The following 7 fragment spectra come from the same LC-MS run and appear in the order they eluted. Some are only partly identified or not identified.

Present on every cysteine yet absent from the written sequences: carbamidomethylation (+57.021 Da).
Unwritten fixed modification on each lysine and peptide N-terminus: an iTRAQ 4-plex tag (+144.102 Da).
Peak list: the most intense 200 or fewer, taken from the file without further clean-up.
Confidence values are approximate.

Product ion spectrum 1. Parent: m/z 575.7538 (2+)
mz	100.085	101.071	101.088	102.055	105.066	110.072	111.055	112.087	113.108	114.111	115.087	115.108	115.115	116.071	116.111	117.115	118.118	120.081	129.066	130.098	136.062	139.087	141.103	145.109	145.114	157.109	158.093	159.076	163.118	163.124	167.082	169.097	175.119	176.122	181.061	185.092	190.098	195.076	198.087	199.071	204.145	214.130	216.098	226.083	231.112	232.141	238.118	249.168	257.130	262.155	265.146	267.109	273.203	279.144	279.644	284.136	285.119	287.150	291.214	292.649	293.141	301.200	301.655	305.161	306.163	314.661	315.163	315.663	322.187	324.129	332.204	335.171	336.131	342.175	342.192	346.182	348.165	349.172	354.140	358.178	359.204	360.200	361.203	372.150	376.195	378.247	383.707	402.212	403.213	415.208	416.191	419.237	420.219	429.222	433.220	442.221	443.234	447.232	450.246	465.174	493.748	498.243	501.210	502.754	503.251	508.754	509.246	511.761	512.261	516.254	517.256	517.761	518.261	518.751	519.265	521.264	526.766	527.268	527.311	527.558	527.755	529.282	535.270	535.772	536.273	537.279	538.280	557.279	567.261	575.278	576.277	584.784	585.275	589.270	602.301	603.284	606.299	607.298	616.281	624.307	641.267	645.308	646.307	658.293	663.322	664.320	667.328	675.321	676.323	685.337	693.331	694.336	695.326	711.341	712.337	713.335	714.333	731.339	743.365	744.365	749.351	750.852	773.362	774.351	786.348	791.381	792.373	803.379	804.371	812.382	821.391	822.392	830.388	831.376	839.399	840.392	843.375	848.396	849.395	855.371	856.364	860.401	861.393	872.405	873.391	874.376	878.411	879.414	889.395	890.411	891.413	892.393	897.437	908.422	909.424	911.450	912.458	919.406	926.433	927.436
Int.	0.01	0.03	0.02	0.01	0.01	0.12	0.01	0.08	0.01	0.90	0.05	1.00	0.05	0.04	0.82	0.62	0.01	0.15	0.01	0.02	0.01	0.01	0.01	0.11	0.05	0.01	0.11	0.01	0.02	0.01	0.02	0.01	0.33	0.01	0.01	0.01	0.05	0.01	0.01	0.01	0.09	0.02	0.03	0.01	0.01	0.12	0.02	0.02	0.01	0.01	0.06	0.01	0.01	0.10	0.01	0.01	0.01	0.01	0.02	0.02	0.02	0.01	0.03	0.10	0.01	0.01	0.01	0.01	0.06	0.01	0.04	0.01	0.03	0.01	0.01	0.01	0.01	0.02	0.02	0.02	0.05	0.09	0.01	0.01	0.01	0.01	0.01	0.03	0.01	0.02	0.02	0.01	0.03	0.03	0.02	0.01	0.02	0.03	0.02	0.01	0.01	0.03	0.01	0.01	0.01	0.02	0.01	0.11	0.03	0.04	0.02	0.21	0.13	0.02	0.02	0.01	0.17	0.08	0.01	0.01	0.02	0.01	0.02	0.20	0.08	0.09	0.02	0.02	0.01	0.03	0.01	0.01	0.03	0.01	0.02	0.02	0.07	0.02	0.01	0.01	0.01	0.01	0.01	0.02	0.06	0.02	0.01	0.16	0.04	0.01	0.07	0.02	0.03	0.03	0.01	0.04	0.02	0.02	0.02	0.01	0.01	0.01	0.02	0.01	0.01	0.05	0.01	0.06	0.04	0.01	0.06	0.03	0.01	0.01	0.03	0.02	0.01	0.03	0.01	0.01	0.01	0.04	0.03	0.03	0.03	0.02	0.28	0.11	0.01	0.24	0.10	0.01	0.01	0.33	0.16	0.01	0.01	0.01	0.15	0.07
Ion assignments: 175.119 is y1 +R; 322.187 is y2 +F; 450.246 is y3 +Q; 537.279 is y4 +S; 232.141 is b1 +S; 360.200 is b2 +Q; 447.232 is b3 +S; 157.109 is y1-H2O; 158.093 is y1-NH3; 305.161 is y2-NH3; 433.220 is y3-NH3; 519.265 is y4-H2O; 606.299 is y5-H3PO4; 693.331 is y6-H3PO4; 821.391 is y7-H3PO4; 342.192 is b2-H2O; 429.222 is b3-H2O; 516.254 is b4-H3PO4; 603.284 is b5-H3PO4; 731.339 is b6-H3PO4; 878.411 is b7-H3PO4; 204.145 is a1; 332.204 is a2; 419.237 is a3; 526.766 is precursor-H3PO4^2; 101.071 is Imm-Q; 112.087 is Imm-R-NH3; 120.081 is Imm-F; 145.109 is tag ion; 114.111 is reporter ion; 115.108 is reporter ion; 115.115 is reporter ion; 116.111 is reporter ion; 117.115 is reporter ion; 118.118 is reporter ion iso1; 176.122 is y1 iso1; 306.163 is y2-NH3 iso1; 361.203 is b2 iso1; 517.256 is b4-H3PO4 iso1; 527.268 is precursor-H3PO4^2 iso1; 538.280 is y4 iso1; 607.298 is y5-H3PO4 iso1; 694.336 is y6-H3PO4 iso1; 822.392 is y7-H3PO4 iso1; 879.414 is b7-H3PO4 iso1
ID: SQSS[Phospho]SQFR
Reliability: 90%
Not ruled out: SQS[Phospho]SSQFR (5%)
Positional isomers that this scan does not fully resolve.
Precursor error: -0.6 ppm

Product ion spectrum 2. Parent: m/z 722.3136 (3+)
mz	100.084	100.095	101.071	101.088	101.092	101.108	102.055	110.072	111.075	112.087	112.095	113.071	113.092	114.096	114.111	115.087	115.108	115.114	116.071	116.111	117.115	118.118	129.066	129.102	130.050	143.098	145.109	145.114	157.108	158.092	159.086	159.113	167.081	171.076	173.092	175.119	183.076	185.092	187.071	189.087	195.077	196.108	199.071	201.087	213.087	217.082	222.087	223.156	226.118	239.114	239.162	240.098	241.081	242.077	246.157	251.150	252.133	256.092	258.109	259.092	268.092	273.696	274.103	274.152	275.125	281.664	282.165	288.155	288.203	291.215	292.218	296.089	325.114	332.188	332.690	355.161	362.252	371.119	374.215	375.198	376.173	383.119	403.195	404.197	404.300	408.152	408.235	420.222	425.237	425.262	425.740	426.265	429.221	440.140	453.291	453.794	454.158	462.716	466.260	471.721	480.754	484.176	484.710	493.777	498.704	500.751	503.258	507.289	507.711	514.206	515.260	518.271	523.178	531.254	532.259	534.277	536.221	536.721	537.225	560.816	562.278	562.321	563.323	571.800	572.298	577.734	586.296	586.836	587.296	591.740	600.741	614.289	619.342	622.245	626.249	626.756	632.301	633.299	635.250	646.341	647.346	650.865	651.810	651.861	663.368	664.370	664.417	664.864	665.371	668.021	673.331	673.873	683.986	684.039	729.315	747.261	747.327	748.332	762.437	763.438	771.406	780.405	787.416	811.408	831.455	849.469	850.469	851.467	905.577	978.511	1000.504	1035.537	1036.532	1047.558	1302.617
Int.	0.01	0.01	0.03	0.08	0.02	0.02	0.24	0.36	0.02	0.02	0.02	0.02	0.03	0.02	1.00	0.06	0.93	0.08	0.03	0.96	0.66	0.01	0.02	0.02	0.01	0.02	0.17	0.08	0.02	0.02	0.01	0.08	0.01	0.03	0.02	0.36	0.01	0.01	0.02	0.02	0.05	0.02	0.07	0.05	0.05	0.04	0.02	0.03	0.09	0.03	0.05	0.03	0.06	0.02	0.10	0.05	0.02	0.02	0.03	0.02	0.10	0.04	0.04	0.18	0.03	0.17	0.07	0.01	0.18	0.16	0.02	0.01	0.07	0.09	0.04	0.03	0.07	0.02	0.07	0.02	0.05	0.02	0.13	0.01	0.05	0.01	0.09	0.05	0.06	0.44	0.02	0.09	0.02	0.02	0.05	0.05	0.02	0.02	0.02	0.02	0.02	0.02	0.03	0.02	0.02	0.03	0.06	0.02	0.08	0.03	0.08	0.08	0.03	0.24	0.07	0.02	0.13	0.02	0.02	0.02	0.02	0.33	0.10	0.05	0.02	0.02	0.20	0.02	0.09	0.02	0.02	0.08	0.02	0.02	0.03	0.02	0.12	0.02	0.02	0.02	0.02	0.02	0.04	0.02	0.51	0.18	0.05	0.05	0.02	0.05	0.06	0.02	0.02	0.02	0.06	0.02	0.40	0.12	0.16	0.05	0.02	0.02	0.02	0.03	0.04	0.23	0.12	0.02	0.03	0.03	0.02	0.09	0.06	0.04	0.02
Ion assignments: 175.119 is y1 +R; 288.203 is y2 +I; 425.262 is y3 +H; 562.321 is y4 +H; 281.664 is y4^2; 663.368 is y5 +T; 332.188 is y5^2; 762.437 is y6 +V; 849.469 is y7 +S; 425.237 is y7^2; 978.511 is y8 +E; 1035.537 is y9 +G; 518.271 is y9^2; 274.152 is b1 +E; 403.195 is b2 +E; 531.254 is b3 +Q; 632.301 is b4 +T; 747.327 is b5 +D; 157.108 is y1-H2O; 158.092 is y1-NH3; 408.235 is y3-NH3; 646.341 is y5-NH3; 831.455 is y7-H2O; 480.754 is y8-H2O^2; 614.289 is b4-H2O; 729.315 is b5-H2O; 246.157 is a1; 375.198 is a2; 503.258 is a3; 187.071 is internal-GE; 189.087 is internal-TD-CO; 199.071 is internal-TD-H2O; 217.082 is internal-TD; 223.156 is internal-HI-CO; 239.114 is internal-TH; 240.098 is internal-EQ-H2O; 251.150 is internal-HI; 256.092 is internal-GES-H2O; 258.109 is internal-EQ; 274.103 is internal-GES; 275.125 is internal-HH; 288.155 is internal-SVT; 376.173 is internal-THH; 101.071 is Imm-Q; 102.055 is Imm-E; 110.072 is Imm-H; 112.087 is Imm-R-NH3; 145.109 is tag ion; 114.111 is reporter ion; 115.108 is reporter ion; 115.114 is reporter ion; 116.111 is reporter ion; 117.115 is reporter ion; 111.075 is Imm-H iso1; 118.118 is reporter ion iso1; 282.165 is y4^2 iso1; 332.690 is y5^2 iso1; 404.197 is b2 iso1; 425.740 is y7^2 iso1; 426.265 is y3 iso1; 532.259 is b3 iso1; 563.323 is y4 iso1; 633.299 is b4 iso1; 647.346 is y5-NH3 iso1; 664.370 is y5 iso1; 665.371 is y5 iso2; 748.332 is b5 iso1; 763.438 is y6 iso1; 850.469 is y7 iso1; 851.467 is y7 iso2; 1036.532 is y9 iso1
ID: EEQTDTS[Phospho]DGESVTHHIR
Reliability: 50%
Not ruled out: EEQTDT[Phospho]SDGESVTHHIR (45%)
Positional isomers that this scan does not fully resolve.

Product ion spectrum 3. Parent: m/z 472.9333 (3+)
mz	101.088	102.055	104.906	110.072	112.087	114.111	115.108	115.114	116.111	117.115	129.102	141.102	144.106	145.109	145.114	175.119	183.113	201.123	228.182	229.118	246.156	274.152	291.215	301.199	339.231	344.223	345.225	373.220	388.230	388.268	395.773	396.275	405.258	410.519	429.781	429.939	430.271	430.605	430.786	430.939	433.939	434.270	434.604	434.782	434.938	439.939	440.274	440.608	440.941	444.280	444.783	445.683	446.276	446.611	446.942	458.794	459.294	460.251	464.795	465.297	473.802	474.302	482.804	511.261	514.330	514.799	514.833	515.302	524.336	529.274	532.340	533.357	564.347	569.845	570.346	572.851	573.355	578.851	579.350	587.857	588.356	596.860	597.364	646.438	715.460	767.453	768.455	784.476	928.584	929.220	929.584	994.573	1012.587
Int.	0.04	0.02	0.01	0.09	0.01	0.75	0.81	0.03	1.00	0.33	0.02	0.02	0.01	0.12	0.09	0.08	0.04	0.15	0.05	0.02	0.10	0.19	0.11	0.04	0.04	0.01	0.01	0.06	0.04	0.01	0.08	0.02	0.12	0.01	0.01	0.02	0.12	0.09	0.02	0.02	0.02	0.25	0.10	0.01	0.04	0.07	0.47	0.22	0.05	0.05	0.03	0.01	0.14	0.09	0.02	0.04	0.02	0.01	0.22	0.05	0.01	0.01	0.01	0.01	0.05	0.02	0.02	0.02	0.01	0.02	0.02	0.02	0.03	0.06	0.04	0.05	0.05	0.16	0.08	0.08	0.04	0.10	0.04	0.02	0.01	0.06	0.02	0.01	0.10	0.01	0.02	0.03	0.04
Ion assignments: 291.215 is y1 +K; 405.258 is y2 +N; 339.231 is y3^2 +K; 395.773 is y4^2 +L; 274.152 is b1 +E; 373.220 is b2 +V; 460.251 is b3 +S; 388.230 is y2-NH3; 529.274 is b4-H3PO4; 514.799 is b7-H3PO4^2; 246.156 is a1; 345.225 is a2; 440.274 is precursor-H3PO4^3; 102.055 is Imm-E; 145.109 is tag ion; 114.111 is reporter ion; 115.108 is reporter ion; 115.114 is reporter ion; 116.111 is reporter ion; 117.115 is reporter ion; 396.275 is y4^2 iso1; 440.608 is precursor-H3PO4^3 iso1; 440.941 is precursor-H3PO4^3 iso2; 515.302 is b7-H3PO4^2 iso1
ID: EVSS[Phospho]LKNK
Reliability: 95%
Precursor error: +2.1 ppm

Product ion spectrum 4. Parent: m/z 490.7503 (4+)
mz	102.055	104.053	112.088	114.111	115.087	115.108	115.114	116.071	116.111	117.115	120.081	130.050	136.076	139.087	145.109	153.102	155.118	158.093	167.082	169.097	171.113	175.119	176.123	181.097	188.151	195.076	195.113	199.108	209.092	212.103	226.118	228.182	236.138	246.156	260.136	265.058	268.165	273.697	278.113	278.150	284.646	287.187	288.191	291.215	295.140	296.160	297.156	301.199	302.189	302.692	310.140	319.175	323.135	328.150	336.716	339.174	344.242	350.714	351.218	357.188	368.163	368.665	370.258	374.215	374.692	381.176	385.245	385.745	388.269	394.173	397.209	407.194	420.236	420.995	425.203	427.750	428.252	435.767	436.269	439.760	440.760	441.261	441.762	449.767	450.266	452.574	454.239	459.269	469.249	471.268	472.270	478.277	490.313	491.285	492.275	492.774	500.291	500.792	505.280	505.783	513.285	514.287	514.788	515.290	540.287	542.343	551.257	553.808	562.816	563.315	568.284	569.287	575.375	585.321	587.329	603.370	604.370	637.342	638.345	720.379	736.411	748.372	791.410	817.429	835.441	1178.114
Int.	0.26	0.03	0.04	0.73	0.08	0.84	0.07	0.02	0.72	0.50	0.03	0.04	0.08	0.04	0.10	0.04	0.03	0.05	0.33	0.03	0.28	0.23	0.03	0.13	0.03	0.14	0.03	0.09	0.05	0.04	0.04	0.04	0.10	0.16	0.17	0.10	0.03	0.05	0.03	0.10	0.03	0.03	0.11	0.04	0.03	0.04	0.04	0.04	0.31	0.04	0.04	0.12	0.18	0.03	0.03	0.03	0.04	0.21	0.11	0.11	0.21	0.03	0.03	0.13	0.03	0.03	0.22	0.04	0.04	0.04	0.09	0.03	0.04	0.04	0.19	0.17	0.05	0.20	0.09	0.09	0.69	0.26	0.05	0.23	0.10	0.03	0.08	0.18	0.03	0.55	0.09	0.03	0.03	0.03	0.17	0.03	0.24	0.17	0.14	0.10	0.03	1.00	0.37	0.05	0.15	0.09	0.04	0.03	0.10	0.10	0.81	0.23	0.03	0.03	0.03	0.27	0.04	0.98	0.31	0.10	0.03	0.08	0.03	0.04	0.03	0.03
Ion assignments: 175.119 is y1 +R; 246.156 is y2 +A; 374.215 is y3 +Q; 471.268 is y4 +P; 236.138 is y4^2; 368.163 is y6^2 +PS[Phospho]; 260.136 is b1 +D; 603.370 is b3 +AK; 302.189 is b3^2; 350.714 is b4^2 +P; 449.767 is b6^2 +PT; 514.287 is b7^2 +E; 562.816 is b8^2 +P; 158.093 is y1-NH3; 357.188 is y3-NH3; 454.239 is y4-NH3; 540.287 is y5-H3PO4; 637.342 is y6-H3PO4; 319.175 is y6-H3PO4^2; 835.441 is y8-H3PO4; 440.760 is b6-H2O^2; 505.280 is b7-H2O^2; 553.808 is b8-H2O^2; 575.375 is a3; 171.113 is internal-PT-CO; 181.097 is internal-PT-H2O; 195.113 is internal-PP; 199.108 is internal-PT; 226.118 is internal-PQ; 265.058 is internal-PS[Phospho]; 278.150 is internal-PPT-H2O; 296.160 is internal-PPT; 297.156 is internal-PQA; 310.140 is internal-PTE-H2O; 328.150 is internal-PTE; 344.242 is internal-AK; 370.258 is internal-KP; 425.203 is internal-PPTE; 102.055 is Imm-E; 112.088 is Imm-R-NH3; 145.109 is tag ion; 114.111 is reporter ion; 115.108 is reporter ion; 115.114 is reporter ion; 116.111 is reporter ion; 117.115 is reporter ion; 176.123 is y1 iso1; 302.692 is b3^2 iso1; 351.218 is b4^2 iso1; 368.665 is y6^2 iso1; 441.261 is b6-H2O^2 iso1; 441.762 is b6-H2O^2 iso2; 450.266 is b6^2 iso1; 472.270 is y4 iso1; 505.783 is b7-H2O^2 iso1; 514.788 is b7^2 iso1; 515.290 is b7^2 iso2; 563.315 is b8^2 iso1; 604.370 is b3 iso1; 638.345 is y6-H3PO4 iso1
ID: DAKPPTEPTPS[Phospho]PQAR
Reliability: 99%
Precursor error: +0.7 ppm

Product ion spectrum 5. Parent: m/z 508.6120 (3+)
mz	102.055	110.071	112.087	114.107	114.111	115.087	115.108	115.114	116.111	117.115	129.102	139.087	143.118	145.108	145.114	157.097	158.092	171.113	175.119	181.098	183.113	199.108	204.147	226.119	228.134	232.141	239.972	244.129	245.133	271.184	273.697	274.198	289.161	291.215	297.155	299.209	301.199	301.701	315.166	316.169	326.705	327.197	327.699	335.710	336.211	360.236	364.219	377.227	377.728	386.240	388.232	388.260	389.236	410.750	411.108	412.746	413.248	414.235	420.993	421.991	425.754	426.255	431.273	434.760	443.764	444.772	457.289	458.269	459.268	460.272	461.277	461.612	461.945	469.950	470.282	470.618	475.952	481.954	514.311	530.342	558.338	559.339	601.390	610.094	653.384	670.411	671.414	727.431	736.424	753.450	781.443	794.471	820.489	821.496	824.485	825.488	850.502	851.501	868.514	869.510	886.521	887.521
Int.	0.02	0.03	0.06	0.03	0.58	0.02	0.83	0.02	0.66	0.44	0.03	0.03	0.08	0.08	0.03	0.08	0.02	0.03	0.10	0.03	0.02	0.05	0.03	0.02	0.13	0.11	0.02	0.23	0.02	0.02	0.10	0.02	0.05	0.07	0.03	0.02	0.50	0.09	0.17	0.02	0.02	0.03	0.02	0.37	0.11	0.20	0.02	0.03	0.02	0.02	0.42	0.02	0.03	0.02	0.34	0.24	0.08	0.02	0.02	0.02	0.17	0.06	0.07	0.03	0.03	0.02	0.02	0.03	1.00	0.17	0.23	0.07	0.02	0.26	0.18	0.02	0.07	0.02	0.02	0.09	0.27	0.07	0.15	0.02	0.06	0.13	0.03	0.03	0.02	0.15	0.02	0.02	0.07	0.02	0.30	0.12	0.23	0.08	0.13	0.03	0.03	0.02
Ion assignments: 175.119 is y1 +R; 601.390 is y4 +PKG; 301.199 is y4^2; 232.141 is b1 +S; 289.161 is b2 +G; 388.232 is b3 +V; 459.268 is b4 +A; 558.338 is b5 +V; 158.092 is y1-NH3; 670.411 is y5-H3PO4; 335.710 is y5-H3PO4^2; 868.514 is y7-H3PO4; 434.760 is y7-H3PO4^2; 204.147 is a1; 360.236 is a3; 431.273 is a4; 530.342 is a5; 475.952 is precursor-H3PO4^3; 129.102 is internal-GV-CO; 143.118 is internal-VA-CO; 157.097 is internal-GV; 171.113 is internal-VA; 181.098 is internal-PT-H2O; 199.108 is internal-PT; 228.134 is internal-GVA; 112.087 is Imm-R-NH3; 145.108 is tag ion; 114.107 is reporter ion; 114.111 is reporter ion; 115.108 is reporter ion; 115.114 is reporter ion; 116.111 is reporter ion; 117.115 is reporter ion; 301.701 is y4^2 iso1; 336.211 is y5-H3PO4^2 iso1; 389.236 is b3 iso1; 460.272 is b4 iso1; 559.339 is b5 iso1; 671.414 is y5-H3PO4 iso1; 869.510 is y7-H3PO4 iso1
ID: SGVAVPTS[Phospho]PKGR
Reliability: 99%
Precursor error: +1.9 ppm

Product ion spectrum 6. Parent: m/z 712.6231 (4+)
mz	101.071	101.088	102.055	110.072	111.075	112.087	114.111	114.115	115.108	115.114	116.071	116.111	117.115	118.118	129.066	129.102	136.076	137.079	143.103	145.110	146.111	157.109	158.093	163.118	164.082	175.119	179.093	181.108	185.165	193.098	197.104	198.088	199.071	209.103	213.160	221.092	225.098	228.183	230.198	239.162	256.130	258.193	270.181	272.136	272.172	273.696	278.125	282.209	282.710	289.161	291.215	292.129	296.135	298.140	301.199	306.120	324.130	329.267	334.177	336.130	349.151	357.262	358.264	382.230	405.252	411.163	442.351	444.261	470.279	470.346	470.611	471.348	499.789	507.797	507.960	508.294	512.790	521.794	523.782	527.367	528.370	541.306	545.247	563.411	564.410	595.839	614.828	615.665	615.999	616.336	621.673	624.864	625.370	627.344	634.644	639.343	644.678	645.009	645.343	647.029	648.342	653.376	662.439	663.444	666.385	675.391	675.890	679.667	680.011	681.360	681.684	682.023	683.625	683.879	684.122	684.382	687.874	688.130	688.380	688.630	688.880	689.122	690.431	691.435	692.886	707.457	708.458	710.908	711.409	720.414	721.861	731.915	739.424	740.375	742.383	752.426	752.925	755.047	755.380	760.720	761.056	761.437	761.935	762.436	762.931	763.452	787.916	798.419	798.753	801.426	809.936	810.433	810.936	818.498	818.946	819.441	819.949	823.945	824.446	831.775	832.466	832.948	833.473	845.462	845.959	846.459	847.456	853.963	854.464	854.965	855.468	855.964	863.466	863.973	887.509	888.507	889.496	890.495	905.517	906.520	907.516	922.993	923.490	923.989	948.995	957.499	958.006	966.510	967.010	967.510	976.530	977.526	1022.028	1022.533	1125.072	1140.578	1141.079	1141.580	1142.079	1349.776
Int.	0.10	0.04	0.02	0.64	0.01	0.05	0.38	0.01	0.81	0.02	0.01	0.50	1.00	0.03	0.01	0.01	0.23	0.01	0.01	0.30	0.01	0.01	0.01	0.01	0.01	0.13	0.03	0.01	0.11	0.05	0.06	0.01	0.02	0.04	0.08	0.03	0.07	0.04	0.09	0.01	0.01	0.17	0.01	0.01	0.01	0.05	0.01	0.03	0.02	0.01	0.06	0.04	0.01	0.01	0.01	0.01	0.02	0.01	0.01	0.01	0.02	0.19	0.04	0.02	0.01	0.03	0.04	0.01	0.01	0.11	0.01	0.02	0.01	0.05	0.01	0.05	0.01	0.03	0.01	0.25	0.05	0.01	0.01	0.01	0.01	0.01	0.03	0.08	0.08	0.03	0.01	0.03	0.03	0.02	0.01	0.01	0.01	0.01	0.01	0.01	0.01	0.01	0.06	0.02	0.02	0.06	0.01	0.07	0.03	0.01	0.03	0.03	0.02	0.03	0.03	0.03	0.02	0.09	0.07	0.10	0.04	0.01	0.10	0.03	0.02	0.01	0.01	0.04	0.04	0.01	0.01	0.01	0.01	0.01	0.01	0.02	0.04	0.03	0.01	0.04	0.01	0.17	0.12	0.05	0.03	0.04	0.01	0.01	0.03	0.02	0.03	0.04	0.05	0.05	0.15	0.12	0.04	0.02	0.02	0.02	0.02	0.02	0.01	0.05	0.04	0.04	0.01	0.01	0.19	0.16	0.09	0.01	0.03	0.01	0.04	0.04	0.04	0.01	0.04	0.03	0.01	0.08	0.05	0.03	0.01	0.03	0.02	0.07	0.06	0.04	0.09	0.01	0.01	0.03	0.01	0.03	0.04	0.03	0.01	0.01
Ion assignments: 175.119 is y1 +R; 289.161 is y2 +N; 763.452 is y5 +TTK; 382.230 is y5^2; 258.193 is b1 +I; 357.262 is b2 +V; 470.346 is b3 +I; 527.367 is b4 +G; 690.431 is b5 +Y; 818.498 is b6 +Q; 905.517 is b7 +S; 521.794 is b8^2 +H; 614.828 is b10^2 +AD; 157.109 is y1-H2O; 158.093 is y1-NH3; 272.136 is y2-NH3; 832.466 is y6-H3PO4; 889.496 is y7-H3PO4; 976.530 is y8-H3PO4; 624.864 is y9-H3PO4^2; 1349.776 is y10-H3PO4; 675.391 is y10-H3PO4^2; 710.908 is y11-H3PO4^2; 761.437 is y12-H3PO4^2; 818.946 is y13-H3PO4^2; 854.464 is y14-H3PO4^2; 922.993 is y15-H3PO4^2; 966.510 is y16-H3PO4^2; 1140.578 is y19-H3PO4^2; 887.509 is b7-H2O; 512.790 is b8-H2O^2; 742.383 is b13-H2O^2; 230.198 is a1; 329.267 is a2; 442.351 is a3; 662.439 is a5; 688.130 is precursor-H3PO4^4; 181.108 is internal-HA-CO; 185.165 is internal-VI-CO; 193.098 is internal-GY-CO; 197.104 is internal-SH-CO; 209.103 is internal-HA; 213.160 is internal-VI; 221.092 is internal-GY; 225.098 is internal-SH; 270.181 is internal-VIG; 278.125 is internal-SHA-H2O; 292.129 is internal-YQ; 296.135 is internal-SHA; 324.130 is internal-HAD; 334.177 is internal-IGY; 349.151 is internal-GYQ; 411.163 is internal-SHAD; 101.071 is Imm-Q; 110.072 is Imm-H; 112.087 is Imm-R-NH3; 136.076 is Imm-Y; 145.110 is tag ion; 114.111 is reporter ion; 114.115 is reporter ion; 115.108 is reporter ion; 115.114 is reporter ion; 116.111 is reporter ion; 117.115 is reporter ion; 111.075 is Imm-H iso1; 118.118 is reporter ion iso1; 137.079 is Imm-Y iso1; 358.264 is b2 iso1; 471.348 is b3 iso1; 528.370 is b4 iso1; 625.370 is y9-H3PO4^2 iso1; 663.444 is a5 iso1; 675.890 is y10-H3PO4^2 iso1; 688.380 is precursor-H3PO4^4 iso1; 688.630 is precursor-H3PO4^4 iso2; 688.880 is precursor-H3PO4^4 iso3; 691.435 is b5 iso1; 711.409 is y11-H3PO4^2 iso1; 761.935 is y12-H3PO4^2 iso1; 762.436 is y12-H3PO4^2 iso2; 762.931 is y12-H3PO4^2 iso3; 819.441 is y13-H3PO4^2 iso1; 819.949 is y13-H3PO4^2 iso2; 833.473 is y6-H3PO4 iso1; 854.965 is y14-H3PO4^2 iso1; 855.468 is y14-H3PO4^2 iso2; 855.964 is y14-H3PO4^2 iso3; 888.507 is b7-H2O iso1; 890.495 is y7-H3PO4 iso1; 906.520 is b7 iso1; 907.516 is b7 iso2; 923.490 is y15-H3PO4^2 iso1; 923.989 is y15-H3PO4^2 iso2; 967.010 is y16-H3PO4^2 iso1; 967.510 is y16-H3PO4^2 iso2; 977.526 is y8-H3PO4 iso1; 1141.079 is y19-H3PO4^2 iso1; 1141.580 is y19-H3PO4^2 iso2; 1142.079 is y19-H3PO4^2 iso3
ID: IVIGYQSHADTATKSGS[Phospho]TTKNR
Reliability: 90%
Not ruled out: IVIGYQSHADTATKS[Phospho]GSTTKNR (5%)
Positional isomers that this scan does not fully resolve.
Precursor error: -0.7 ppm

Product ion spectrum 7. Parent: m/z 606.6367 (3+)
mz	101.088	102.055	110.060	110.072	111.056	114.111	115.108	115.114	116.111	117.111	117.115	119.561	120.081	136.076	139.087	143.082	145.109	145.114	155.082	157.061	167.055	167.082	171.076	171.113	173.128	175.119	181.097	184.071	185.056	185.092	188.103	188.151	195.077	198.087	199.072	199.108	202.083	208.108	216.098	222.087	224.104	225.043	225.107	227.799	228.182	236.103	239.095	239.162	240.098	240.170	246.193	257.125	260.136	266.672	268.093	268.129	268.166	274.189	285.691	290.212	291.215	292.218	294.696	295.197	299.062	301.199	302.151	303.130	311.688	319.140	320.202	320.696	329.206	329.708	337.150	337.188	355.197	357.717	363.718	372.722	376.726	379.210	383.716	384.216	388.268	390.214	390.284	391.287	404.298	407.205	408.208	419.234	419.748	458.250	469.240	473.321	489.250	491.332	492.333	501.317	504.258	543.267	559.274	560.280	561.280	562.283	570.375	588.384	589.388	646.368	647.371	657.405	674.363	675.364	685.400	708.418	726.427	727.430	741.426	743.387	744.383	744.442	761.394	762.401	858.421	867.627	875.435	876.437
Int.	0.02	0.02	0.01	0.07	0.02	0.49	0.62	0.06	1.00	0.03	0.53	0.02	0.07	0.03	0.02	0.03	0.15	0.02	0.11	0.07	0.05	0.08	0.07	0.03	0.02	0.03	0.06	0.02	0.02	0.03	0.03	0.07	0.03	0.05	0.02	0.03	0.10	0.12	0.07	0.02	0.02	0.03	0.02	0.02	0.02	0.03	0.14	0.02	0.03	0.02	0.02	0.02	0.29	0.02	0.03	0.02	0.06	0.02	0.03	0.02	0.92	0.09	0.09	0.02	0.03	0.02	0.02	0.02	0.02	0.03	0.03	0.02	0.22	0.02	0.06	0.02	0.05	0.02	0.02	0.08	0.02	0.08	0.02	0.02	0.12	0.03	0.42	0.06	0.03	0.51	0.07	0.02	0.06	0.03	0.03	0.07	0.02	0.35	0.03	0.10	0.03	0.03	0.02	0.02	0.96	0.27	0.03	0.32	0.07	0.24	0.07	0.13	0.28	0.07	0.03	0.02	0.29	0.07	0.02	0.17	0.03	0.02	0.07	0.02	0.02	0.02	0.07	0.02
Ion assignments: 291.215 is y1 +K; 390.284 is y2 +V; 491.332 is y3 +T; 588.384 is y4 +P; 294.696 is y4^2; 260.136 is b1 +D; 407.205 is b2 +F; 504.258 is b3 +P; 561.280 is b4 +G; 674.363 is b5 +I; 761.394 is b6 +S; 875.435 is b7 +N; 274.189 is y1-NH3; 473.321 is y3-H2O; 570.375 is y4-H2O; 285.691 is y4-H2O^2; 657.405 is y5-H3PO4; 329.206 is y5-H3PO4^2; 744.442 is y6-H3PO4; 372.722 is y6-H3PO4^2; 543.267 is b4-H2O; 743.387 is b6-H2O; 379.210 is a2; 646.368 is a5; 155.082 is internal-PG; 171.113 is internal-GI; 181.097 is internal-PT-H2O; 184.071 is internal-SN-H2O; 188.103 is internal-NT-CO; 198.087 is internal-NT-H2O; 199.108 is internal-PT; 202.083 is internal-SN; 216.098 is internal-NT; 268.166 is internal-PGI; 302.151 is internal-FPG; 303.130 is internal-SNT; 355.197 is internal-PGIS; 469.240 is internal-PGISN; 120.081 is Imm-F; 145.109 is tag ion; 114.111 is reporter ion; 115.108 is reporter ion; 115.114 is reporter ion; 116.111 is reporter ion; 117.111 is reporter ion; 117.115 is reporter ion; 292.218 is y1 iso1; 295.197 is y4^2 iso1; 329.708 is y5-H3PO4^2 iso1; 391.287 is y2 iso1; 408.208 is b2 iso1; 492.333 is y3 iso1; 562.283 is b4 iso1; 589.388 is y4 iso1; 647.371 is a5 iso1; 675.364 is b5 iso1; 744.383 is b6-H2O iso1; 762.401 is b6 iso1; 876.437 is b7 iso1
ID: DFPGISNTSS[Phospho]PTVK
Reliability: 95%
Precursor error: +1.7 ppm

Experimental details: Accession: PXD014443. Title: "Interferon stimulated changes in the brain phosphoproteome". Sample: Mus musculus. Conditions of this sample: material: primary astrocytes; extract: singly phosphorylated peptides; fraction: 2. Digestion enzyme: trypsin. The instrument was Q Exactive.